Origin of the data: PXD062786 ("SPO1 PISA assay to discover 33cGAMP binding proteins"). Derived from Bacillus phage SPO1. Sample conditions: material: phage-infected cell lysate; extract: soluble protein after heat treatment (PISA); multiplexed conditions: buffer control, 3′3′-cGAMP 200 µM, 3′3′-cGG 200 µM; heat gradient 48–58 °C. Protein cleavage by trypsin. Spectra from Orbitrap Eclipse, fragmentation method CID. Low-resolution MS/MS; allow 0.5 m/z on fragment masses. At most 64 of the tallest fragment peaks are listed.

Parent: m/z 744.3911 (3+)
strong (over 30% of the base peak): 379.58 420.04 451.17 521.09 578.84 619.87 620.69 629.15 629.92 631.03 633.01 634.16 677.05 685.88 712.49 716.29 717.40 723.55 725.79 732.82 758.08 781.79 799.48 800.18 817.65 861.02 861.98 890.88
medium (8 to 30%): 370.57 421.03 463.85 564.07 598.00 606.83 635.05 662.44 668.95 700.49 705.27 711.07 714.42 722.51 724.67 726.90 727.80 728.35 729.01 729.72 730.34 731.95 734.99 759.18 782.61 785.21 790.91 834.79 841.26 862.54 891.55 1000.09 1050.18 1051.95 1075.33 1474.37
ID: (tmtpro)-HTSQPADDTLDIPTFLR (confidence 98%)
Molecular formula: C92[13C]7H156N24[15N]2O32
Calculated monoisotopic mass: 2230.1555 Da
Precursor error: -1.8 ppm
Bond coverage: 7 of 16
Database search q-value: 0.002
Neutral mass: 2230.151 Da
Assigned peaks: y5 633.01, y7 861.02, y9 1075.33, b3 629.92, b4 758.08, b4²⁺ 379.58, b7²⁺ 521.09, b8²⁺ 578.84, b9²⁺ 629.15, b10²⁺ 685.88, b12²⁺ 800.18, b4+i 759.18, y7+i 861.98